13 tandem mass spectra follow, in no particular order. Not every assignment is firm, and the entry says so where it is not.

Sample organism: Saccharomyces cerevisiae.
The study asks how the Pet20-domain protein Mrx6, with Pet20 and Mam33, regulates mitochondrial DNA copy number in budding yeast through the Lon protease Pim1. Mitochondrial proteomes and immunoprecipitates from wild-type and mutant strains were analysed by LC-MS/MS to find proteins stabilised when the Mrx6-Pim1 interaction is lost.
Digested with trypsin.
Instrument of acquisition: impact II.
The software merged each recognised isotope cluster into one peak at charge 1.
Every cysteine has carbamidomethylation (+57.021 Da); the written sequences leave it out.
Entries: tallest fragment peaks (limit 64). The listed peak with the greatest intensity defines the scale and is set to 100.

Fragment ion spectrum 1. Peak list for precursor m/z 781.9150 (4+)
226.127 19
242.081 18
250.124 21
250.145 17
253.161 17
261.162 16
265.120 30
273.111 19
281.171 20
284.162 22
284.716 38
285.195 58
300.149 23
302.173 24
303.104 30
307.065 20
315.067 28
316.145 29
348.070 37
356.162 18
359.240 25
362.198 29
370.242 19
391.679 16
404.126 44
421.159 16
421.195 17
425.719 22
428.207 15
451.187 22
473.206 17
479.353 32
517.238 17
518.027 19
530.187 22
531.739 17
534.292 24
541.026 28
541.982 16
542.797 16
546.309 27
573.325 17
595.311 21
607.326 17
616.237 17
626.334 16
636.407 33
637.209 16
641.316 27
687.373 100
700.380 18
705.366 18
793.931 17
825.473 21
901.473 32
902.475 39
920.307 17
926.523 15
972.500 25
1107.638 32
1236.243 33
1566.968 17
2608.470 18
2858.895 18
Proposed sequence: AGALPILTSLAETASGQMLNVNADVAAGELAR - 0.60
Ion assignments:
| m/z | ion |
|---|---|
| 687.37 | y7 |
| 636.41 | b7 |
| 901.47 | y9 |
| 359.24 | y3 |
| 972.50 | y10 |

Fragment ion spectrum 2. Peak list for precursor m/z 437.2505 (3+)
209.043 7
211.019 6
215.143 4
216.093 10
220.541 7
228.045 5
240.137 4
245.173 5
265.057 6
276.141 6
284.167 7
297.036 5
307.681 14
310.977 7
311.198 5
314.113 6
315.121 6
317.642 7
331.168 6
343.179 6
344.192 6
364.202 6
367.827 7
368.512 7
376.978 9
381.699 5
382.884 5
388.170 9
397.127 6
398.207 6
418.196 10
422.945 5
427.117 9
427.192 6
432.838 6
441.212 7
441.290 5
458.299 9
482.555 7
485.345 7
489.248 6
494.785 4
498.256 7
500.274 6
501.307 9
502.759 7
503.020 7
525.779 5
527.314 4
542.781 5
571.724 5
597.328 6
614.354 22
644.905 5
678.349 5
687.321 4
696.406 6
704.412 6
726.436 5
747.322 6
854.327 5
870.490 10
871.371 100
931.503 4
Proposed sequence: KELEPVPPVSKS - 0.90
Chemical formula: C59H100N14O19
Mass error: +0.6 ppm
Cleavages seen: 3 of 11
Species: Saccharomyces cerevisiae
Ion assignments:
| m/z | ion |
|---|---|
| 614.35 | y6 |
| 307.68 | y6^2 |
| 500.27 | b4 |
| 597.33 | b5 |
| 240.14 | b2-18 |

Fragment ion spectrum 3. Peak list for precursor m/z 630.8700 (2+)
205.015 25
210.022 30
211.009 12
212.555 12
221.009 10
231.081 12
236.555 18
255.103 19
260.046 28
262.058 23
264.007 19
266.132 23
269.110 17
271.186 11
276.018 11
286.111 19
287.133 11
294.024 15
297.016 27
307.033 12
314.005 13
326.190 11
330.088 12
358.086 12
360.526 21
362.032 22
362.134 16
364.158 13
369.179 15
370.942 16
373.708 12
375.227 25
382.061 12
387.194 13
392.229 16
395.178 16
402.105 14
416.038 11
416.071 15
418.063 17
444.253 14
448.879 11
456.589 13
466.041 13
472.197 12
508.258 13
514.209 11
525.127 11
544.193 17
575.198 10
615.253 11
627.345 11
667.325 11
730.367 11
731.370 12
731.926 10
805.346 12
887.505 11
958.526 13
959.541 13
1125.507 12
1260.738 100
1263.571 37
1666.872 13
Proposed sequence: DRILEFIAVGK - 0.90
Chemical formula: C58H97N15O16
Mass error: +1.3 ppm
Cleavages seen: 3 of 10
Species: Saccharomyces cerevisiae
Ion assignments:
| m/z | ion |
|---|---|
| 1260.74 | parent |
| 444.25 | b7^2 |
| 958.53 | b8 |
| 373.71 | y7-17^2 |
| 887.51 | b7 |
| 627.35 | b5 |

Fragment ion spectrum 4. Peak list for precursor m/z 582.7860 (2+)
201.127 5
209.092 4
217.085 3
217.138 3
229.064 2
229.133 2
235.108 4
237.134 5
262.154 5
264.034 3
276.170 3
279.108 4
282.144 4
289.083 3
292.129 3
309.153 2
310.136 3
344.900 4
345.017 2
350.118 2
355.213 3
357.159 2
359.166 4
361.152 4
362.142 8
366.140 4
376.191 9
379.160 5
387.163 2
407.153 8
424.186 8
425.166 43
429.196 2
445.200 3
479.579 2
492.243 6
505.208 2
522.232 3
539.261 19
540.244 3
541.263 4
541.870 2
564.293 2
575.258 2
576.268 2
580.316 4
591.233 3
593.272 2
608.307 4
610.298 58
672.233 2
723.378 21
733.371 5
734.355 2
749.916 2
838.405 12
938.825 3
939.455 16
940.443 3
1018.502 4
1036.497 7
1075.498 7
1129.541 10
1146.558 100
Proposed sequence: QPTDLAYNSR - 0.99
Chemical formula: C49H77N15O18
Mass error: +0.3 ppm
Cleavages seen: 8 of 9
Species: Saccharomyces cerevisiae
Ion assignments:
| m/z | ion |
|---|---|
| 610.30 | y5 |
| 425.17 | b4-17 |
| 723.38 | y6 |
| 539.26 | y4 |
| 939.46 | y8 |
| 838.41 | y7 |
| 376.19 | y3 |
| 424.19 | b4-18 |
| 1036.50 | y9 |
| 262.15 | y2 |
| 359.17 | y3-17 |
| 209.09 | b2-17 |
| 1018.50 | y9-18 |
| 608.31 | b6-18 |
| 235.11 | internal-AY |
| 522.23 | y4-17 |
| 310.14 | b3-17 |
| 309.15 | b3-18 |
| 593.27 | y5-17 |

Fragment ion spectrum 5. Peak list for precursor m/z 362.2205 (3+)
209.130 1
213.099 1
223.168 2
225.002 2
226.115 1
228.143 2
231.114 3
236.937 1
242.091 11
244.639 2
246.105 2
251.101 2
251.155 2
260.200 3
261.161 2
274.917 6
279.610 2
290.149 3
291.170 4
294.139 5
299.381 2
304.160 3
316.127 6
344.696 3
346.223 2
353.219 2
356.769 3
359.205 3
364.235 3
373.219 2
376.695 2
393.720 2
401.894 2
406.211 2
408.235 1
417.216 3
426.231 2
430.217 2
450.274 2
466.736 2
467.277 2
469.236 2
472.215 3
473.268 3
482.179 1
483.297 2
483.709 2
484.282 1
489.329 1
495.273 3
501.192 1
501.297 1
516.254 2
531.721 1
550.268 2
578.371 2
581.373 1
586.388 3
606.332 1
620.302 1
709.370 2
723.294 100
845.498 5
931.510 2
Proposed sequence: not identified

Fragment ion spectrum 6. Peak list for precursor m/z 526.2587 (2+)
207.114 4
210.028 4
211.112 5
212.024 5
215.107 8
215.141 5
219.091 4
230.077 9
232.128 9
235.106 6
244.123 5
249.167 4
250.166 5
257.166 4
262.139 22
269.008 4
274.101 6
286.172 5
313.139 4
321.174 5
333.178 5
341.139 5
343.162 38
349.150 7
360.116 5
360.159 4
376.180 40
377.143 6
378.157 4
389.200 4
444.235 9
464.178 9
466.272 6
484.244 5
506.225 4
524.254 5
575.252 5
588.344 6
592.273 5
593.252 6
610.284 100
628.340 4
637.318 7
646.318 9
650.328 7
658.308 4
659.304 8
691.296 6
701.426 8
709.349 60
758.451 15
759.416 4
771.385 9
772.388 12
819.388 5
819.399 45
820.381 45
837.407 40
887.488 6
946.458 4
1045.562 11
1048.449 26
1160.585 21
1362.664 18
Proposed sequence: DVQVSFNDK - 0.70
Ion assignments:
| m/z | ion |
|---|---|
| 610.28 | y5 |
| 709.35 | y6 |
| 819.40 | y7-18 |
| 820.38 | y7-17 |
| 837.41 | y7 |
| 376.18 | y3 |
| 343.16 | b3 |
| 262.14 | y2 |
| 230.08 | internal-ND |
| 464.18 | internal-SFND |
| 215.11 | b2 |
| 659.30 | b6-17 |
| 349.15 | internal-SFN |
| 235.11 | internal-SF |
| 377.14 | internal-FND |
| 593.25 | y5-17 |
| 592.27 | y5-18 |
| 658.31 | b6-18 |
| 207.11 | internal-SF-28 |
| 506.23 | y4-17 |

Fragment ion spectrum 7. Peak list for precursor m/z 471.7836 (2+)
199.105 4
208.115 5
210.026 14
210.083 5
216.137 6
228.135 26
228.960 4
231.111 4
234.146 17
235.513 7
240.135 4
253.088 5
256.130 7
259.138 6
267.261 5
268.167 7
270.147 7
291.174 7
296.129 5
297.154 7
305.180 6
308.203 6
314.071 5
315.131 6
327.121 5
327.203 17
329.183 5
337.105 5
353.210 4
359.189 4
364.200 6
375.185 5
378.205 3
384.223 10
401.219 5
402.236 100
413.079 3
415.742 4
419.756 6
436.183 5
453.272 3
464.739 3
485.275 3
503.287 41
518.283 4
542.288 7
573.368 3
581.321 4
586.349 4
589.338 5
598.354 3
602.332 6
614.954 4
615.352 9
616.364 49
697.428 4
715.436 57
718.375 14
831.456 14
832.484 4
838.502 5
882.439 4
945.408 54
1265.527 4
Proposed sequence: NIVLTPASK - 0.95
Chemical formula: C42H75N11O13
Mass error: -2.1 ppm
Cleavages seen: 6 of 8
Species: Saccharomyces cerevisiae
Ion assignments:
| m/z | ion |
|---|---|
| 402.24 | y4 |
| 715.44 | y7 |
| 616.36 | y6 |
| 503.29 | y5 |
| 228.14 | b2 |
| 327.20 | b3 |
| 234.15 | y2 |
| 384.22 | y4-18 |
| 256.13 | internal-PAS |
| 270.15 | internal-TPA |
| 216.14 | y2-18 |
| 305.18 | y3 |
| 697.43 | y7-18 |
| 598.35 | y6-18 |
| 485.28 | y5-18 |

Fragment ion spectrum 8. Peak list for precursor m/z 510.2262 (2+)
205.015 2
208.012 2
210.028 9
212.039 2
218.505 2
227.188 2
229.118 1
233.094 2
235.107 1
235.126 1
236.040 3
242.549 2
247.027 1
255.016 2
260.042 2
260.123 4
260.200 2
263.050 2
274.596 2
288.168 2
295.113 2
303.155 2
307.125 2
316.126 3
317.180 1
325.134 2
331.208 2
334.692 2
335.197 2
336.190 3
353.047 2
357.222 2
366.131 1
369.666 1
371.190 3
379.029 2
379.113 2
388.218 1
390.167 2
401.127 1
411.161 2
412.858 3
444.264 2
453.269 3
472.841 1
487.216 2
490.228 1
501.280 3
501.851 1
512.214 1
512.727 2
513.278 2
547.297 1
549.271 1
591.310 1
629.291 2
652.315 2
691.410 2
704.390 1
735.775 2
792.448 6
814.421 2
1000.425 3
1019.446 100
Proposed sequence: unassigned

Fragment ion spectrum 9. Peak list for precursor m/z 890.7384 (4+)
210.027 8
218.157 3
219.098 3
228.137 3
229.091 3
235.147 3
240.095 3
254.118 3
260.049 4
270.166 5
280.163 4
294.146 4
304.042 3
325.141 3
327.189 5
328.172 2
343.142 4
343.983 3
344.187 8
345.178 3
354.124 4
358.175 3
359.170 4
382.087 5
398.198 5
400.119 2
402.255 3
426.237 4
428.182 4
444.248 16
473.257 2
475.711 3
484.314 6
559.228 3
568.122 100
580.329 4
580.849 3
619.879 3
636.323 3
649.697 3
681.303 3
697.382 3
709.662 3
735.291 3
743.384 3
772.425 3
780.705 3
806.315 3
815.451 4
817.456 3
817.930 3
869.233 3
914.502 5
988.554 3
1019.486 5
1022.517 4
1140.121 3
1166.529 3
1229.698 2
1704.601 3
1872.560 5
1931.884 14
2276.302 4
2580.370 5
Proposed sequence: not identified

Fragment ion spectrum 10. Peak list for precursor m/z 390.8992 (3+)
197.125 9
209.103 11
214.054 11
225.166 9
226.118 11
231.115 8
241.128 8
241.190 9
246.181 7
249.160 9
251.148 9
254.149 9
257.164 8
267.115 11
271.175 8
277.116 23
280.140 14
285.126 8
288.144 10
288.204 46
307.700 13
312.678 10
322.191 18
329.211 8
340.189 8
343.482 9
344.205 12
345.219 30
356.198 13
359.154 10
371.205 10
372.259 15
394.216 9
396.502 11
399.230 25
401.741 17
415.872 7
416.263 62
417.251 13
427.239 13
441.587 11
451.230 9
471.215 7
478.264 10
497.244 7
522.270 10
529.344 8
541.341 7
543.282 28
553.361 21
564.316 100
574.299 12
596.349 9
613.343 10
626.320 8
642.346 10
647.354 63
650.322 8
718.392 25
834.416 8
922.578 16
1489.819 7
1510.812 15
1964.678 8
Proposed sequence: KIEGDVIQLR - 0.80
Ion assignments:
| m/z | ion |
|---|---|
| 416.26 | y3 |
| 288.20 | y2 |
| 543.28 | b5 |
| 399.23 | y3-17 |
| 642.35 | b6 |
| 271.18 | y2-17 |
| 529.34 | y4 |

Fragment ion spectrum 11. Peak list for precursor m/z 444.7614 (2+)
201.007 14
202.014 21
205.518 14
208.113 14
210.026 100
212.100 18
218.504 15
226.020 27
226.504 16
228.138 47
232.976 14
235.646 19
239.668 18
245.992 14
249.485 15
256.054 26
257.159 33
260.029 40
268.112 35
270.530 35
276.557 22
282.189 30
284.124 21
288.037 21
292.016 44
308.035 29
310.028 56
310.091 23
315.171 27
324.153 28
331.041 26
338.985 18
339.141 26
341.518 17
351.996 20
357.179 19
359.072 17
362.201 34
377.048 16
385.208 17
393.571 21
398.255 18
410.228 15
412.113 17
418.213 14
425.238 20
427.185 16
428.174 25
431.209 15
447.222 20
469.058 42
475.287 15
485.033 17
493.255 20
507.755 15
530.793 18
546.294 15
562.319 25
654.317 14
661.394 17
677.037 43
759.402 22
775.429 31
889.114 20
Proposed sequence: INVSISQK - 0.80
Ion assignments:
| m/z | ion |
|---|---|
| 228.14 | b2 |
| 362.20 | y3 |
| 257.16 | y2-18 |
| 775.43 | y7 |
| 562.32 | y5 |
| 661.39 | y6 |
| 475.29 | y4 |

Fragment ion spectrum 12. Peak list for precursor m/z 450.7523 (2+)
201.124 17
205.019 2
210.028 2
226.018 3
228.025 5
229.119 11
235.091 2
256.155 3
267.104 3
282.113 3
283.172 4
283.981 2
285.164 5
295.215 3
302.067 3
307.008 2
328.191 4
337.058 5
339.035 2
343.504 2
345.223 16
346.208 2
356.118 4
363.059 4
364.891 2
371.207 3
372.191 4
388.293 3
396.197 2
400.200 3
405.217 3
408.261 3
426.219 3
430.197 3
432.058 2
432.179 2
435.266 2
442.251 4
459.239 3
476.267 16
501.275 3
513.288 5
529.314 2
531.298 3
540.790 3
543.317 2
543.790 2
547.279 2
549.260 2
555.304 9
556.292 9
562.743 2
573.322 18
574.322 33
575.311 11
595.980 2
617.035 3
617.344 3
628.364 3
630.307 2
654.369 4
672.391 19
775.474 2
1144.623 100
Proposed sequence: DIVPMGIR - 0.65
Ion assignments:
| m/z | ion |
|---|---|
| 672.39 | y6 |
| 573.32 | y5 |
| 201.12 | a2 |
| 345.22 | y3 |
| 476.27 | y4 |
| 229.12 | b2 |
| 556.29 | y5-17 |
| 328.19 | b3 |
| 459.24 | y4-17 |

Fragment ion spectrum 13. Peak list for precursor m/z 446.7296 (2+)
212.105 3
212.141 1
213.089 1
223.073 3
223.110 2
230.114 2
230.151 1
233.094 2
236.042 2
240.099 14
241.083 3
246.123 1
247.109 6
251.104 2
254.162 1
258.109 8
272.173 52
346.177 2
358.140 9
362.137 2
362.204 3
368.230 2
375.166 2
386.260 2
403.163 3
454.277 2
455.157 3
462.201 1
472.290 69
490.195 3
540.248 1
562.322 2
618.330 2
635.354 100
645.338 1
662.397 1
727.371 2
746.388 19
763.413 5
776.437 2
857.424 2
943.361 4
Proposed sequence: EQYSIPR - 0.80
Ion assignments:
| m/z | ion |
|---|---|
| 635.35 | y5 |
| 472.29 | y4 |
| 272.17 | y2 |
| 746.39 | y6-17 |
| 240.10 | b2-18 |
| 258.11 | b2 |
| 763.41 | y6 |
| 490.20 | b4-18 |
| 241.08 | b2-17 |
| 403.16 | b3-18 |
| 251.10 | internal-YS |
| 454.28 | y4-18 |
| 223.11 | internal-YS-28 |
| 618.33 | y5-17 |
| 368.23 | y3-17 |
| 233.09 | internal-YS-18 |
| 230.11 | a2 |
| 254.16 | y2-18 |